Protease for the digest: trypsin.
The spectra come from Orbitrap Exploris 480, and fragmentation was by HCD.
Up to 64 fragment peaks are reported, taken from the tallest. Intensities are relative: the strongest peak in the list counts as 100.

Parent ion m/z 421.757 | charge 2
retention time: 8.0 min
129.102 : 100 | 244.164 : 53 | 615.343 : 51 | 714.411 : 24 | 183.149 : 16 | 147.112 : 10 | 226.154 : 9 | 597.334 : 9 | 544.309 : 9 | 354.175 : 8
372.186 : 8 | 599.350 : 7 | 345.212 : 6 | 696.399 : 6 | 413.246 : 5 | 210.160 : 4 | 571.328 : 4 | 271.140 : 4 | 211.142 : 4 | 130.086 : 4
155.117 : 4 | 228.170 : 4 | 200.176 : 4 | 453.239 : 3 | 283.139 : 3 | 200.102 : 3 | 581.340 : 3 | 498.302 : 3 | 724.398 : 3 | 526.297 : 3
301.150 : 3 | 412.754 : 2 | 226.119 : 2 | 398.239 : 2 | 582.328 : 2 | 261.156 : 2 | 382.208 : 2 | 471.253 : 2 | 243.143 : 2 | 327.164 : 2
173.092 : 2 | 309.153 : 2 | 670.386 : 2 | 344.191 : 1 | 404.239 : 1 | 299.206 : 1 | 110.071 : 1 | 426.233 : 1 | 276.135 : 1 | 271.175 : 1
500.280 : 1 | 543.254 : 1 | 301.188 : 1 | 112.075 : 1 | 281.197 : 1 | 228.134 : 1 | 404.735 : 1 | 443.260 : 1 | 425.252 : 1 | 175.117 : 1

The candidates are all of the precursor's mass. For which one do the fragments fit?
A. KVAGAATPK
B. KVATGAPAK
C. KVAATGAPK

A, KVAGAATPK. Count of matched b and y ions: 11 for A, 8 for B and 9 for C.

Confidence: firm
Ions assigned:
- 129.102: y1-H2O
- 130.086: y1-NH3
- 147.112: y1
- 173.092: internal AT
- 200.102: internal AGA
- 200.176: a2
- 210.160: b2-H2O
- 211.142: b2-NH3
- 226.154: y2-H2O
- 228.134: internal VAG
- 228.170: b2
- 244.164: y2
- 271.140: internal AGAA
- 281.197: b3-H2O
- 299.206: b3
- 301.150: internal GAAT
- 345.212: y3
- 398.239: y4-H2O
- 412.754: parent-H2O^2+
- 413.246: parent-NH3^2+
- 498.302: b6
- 526.297: y6-H2O
- 544.309: y6
- 581.340: b7-H2O
- 582.328: b7-NH3
- 597.334: y7-H2O
- 599.350: b7
- 615.343: y7
- 696.399: b8
- 714.411: y8